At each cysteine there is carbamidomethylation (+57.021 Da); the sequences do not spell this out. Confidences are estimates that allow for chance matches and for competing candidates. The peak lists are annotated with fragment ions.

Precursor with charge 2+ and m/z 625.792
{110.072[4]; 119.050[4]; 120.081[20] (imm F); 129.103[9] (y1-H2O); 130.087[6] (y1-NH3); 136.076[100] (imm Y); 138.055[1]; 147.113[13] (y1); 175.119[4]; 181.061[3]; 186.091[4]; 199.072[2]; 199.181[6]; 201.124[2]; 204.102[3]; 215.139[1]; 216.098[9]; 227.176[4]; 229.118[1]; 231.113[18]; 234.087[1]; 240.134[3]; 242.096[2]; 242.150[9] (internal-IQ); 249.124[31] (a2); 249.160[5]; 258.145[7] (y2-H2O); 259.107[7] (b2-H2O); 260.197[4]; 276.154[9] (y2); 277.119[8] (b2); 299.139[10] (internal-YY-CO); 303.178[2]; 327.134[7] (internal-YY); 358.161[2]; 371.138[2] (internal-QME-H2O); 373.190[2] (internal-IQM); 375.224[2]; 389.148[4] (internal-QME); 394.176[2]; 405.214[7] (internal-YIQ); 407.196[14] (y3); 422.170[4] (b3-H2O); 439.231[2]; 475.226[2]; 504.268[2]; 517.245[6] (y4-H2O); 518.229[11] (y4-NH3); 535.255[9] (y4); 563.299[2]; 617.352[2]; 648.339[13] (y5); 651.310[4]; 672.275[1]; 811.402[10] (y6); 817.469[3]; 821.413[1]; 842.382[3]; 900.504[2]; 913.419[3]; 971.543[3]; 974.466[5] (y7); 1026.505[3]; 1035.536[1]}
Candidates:
#1 EFYYIQMEK (confidence 99%)
Modified residues: none
Formula: C59H83N11O17S
Calculated monoisotopic mass: 1249.5689 Da
Backbone bonds with an ion: 7 of 8
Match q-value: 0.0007
Residues whose order the peaks leave open: E1-F2

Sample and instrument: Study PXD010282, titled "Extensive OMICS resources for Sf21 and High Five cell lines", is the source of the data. The study's record names Spodoptera frugiperda and Trichoplusia ni. Recorded for this sample: strain: Sf21; material: cells; extract: tryptic peptides, high pH reversed-phase prefractionated; method: MaxQuant Andromeda peak list, HCD FTMS. Proteolysis: trypsin. Charge deconvolution was applied to those fragments whose charge was readable.